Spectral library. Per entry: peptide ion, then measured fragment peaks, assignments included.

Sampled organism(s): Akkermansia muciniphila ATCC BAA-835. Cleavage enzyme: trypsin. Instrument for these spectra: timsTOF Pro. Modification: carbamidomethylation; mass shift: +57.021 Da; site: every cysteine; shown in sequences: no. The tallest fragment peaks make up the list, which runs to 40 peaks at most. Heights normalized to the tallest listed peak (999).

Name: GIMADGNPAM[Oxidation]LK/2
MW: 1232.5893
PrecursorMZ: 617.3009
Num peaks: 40
257.13 102
296.14 34
302.15 111 b3
302.16 71
318.11 33 internal-MAD
399.20 37
407.24 81 y3
430.18 33
444.16 36
458.21 28 y9-NH3++
478.27 56 y4
487.17 30
488.21 57 b5
492.23 42
502.77 28
511.32 105 y5-CH4SO
538.24 29
575.30 31
575.32 999 y5
608.29 69 precursor-H2O++
609.26 39
646.37 30
689.36 58 y6
705.08 29
746.38 382 y7
786.35 30
797.41 87 y8-CH4SO
850.45 31
861.36 37
861.41 454 y8
868.46 49
869.45 78
903.39 32
932.45 341 y9
999.49 83 y10-CH4SO
1063.48 144
1063.48 165 y10
1063.50 44
1175.54 67
1233.55 139
Certainty: firm

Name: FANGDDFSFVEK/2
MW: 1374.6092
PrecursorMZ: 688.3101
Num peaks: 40
276.15 93 y2
333.15 85 b3
357.17 69
375.22 110 y3
431.20 60
468.14 48
473.29 53
503.24 46
504.17 49
505.20 78 b5
522.29 164 y4
532.17 52
579.26 114 y10++
593.30 81
609.32 198 y5
667.32 63
690.35 148
729.30 53
744.43 131
755.30 45
756.39 163 y6
793.42 129
833.37 123
845.48 99
871.41 103 y7
924.46 175
986.44 122 y8
1023.52 76
1043.47 247 y9
1115.62 70
1139.50 106 y10-H2O
1157.50 261 y10
1209.59 61
1228.54 47 y11
1263.59 98
1357.68 258
1358.59 596
1374.68 285
1375.61 999 precursor
1376.57 249
Certainty: firm

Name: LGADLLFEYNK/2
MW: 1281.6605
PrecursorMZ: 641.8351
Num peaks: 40
242.15 47 b3
244.13 57
249.13 38
261.15 51 y2
329.19 52
357.18 145 b4
385.25 72
407.20 43
412.18 38
424.22 183 y3
442.26 174 a5
452.25 78 b5-H2O
470.26 110 b5
483.22 50
501.23 50
535.25 39 y4-H2O
553.26 104 y4
555.35 66 a6
571.35 125
583.34 164 b6
588.33 52
614.31 86
670.42 223
700.33 522 y5
714.45 82
783.50 153
813.41 500 y6
813.51 40
854.54 70
926.50 130 y7
941.57 117
992.57 38
1012.62 46
1041.52 148 y8
1112.55 130 y9
1113.57 102
1169.58 143 y10
1219.61 46
1281.79 999
1282.67 310 precursor
Certainty: firm